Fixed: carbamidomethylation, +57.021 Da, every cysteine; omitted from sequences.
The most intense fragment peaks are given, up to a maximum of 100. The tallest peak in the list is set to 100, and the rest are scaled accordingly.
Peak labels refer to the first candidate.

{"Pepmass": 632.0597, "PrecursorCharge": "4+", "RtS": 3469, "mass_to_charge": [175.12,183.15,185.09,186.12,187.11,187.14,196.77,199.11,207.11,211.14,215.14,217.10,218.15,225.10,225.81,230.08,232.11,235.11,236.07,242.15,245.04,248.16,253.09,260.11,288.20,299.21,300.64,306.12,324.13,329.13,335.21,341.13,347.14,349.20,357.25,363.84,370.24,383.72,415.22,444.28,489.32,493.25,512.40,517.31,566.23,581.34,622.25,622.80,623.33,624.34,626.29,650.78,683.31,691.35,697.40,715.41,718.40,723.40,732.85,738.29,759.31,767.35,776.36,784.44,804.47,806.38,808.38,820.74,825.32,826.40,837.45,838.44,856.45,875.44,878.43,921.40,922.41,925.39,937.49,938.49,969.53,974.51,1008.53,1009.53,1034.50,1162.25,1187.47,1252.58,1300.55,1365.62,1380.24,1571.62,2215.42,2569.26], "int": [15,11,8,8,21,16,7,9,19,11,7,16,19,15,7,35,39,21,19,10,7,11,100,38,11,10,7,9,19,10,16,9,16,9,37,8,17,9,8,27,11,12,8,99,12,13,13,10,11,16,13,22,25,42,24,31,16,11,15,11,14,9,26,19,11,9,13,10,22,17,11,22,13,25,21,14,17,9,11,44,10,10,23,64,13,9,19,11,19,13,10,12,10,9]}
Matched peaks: 357.25 y3 +PLK, 444.28 y4 +S, 581.34 y5 +H, 718.40 y6 +H, 878.43 y7 +C, 626.29 y10²⁺ +NCV, 1365.62 y11 +N, 683.31 y11²⁺, 732.85 y12²⁺ +V, 776.36 y13²⁺ +S, 186.12 b2 +KG, 299.21 b3 +I, 370.24 b4 +A, 517.31 b5 +F, 715.41 b7 +PT, 875.44 b8 +C, 974.51 b9 +V, 767.35 y13-H2O²⁺, 697.40 b7-H2O, 349.20 b7-H2O²⁺, 489.32 a5, 242.15 GIA internal, 329.13 CVS-H2O internal, 347.14 CVS internal
Proposed sequence: KGIAFPTCVSVNNCVCHHSPLK, secure, 99%
Formula: C108H173N33O31S3 | Calculated monoisotopic mass: 2524.2137 Da | Precursor error: -1.6 ppm | Matched intensity: 30% | Backbone bonds with an ion: 15 of 21 | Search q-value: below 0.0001 | Measured neutral mass: 2524.210 Da | Order taken from the database: K1-G2, P6-T7, N13-V15, P20-K22
Looks chimeric with: DHATNVGIMFR, 2+, precursor 630.81. Ions: 175.12 y1, 253.09 b2, 324.13 b3, 623.33 y5, 937.49 y8, 1008.53 y9

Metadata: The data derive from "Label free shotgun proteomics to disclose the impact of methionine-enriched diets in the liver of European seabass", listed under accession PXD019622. This sample is of Dicentrarchus labrax origin. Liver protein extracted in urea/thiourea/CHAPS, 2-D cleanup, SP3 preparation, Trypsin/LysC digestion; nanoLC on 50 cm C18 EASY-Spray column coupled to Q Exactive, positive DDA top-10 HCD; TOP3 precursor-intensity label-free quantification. Digested with trypsin. The measurements were made on Q Exactive.